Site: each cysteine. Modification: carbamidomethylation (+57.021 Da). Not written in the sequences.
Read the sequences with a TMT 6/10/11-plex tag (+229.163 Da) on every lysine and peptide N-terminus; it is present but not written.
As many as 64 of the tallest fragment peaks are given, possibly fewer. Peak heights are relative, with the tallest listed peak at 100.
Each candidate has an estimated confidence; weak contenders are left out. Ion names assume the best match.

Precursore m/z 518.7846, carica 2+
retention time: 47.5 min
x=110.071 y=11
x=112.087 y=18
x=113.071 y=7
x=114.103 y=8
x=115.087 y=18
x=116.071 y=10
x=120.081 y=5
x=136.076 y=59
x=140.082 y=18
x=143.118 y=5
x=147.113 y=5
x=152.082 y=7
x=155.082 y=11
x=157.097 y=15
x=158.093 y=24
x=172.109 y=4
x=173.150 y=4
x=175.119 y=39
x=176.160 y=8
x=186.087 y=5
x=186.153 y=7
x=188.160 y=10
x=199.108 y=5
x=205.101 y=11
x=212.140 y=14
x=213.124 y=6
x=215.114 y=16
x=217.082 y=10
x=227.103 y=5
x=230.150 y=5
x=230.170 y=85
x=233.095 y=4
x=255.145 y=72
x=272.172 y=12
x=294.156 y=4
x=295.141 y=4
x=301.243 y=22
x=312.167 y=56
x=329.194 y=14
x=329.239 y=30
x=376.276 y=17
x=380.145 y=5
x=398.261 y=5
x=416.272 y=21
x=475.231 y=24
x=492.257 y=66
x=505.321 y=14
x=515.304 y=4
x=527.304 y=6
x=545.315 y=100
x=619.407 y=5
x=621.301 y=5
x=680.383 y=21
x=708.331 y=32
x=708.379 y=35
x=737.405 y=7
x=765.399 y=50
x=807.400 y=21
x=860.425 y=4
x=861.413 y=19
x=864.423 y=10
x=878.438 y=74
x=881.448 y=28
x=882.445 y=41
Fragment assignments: y1 +R (175.119), y2 +P (272.172), y3 +G (329.194), y4 +Y (492.257), y5 +E (621.301), y6 +S (708.331), b1 +V (329.239), b2 +S (416.272), b3 +E (545.315), b4 +Y (708.379), b5 +G (765.399), y1-NH3 (158.093), y2-NH3 (255.145), y3-NH3 (312.167), y4-NH3 (475.231), b2-H2O (398.261), b3-H2O (527.304), a1 (301.243), a4 (680.383), a5 (737.405), int. GP (155.082), int. SE (217.082), int. SEY (380.145), immonium R-NH3 (112.087), immonium Y (136.076), whole tag (230.170)
Top hit: VSEYGPR (prob. 99%)
Monoisotopic mass: 1035.5552 Da; Error: -0.5 ppm; Measured neutral mass: 1035.555 Da; Stretches of unproven order: none

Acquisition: The sample was sourced from Drosophila melanogaster. Experimental condition: extract: iPOND streptavidin pull-down of EdU-labelled nascent chromatin; multiplexed conditions: EdU pulse and thymidine chase replicates. The protease used was trypsin. The spectra were recorded with HCD fragmentation.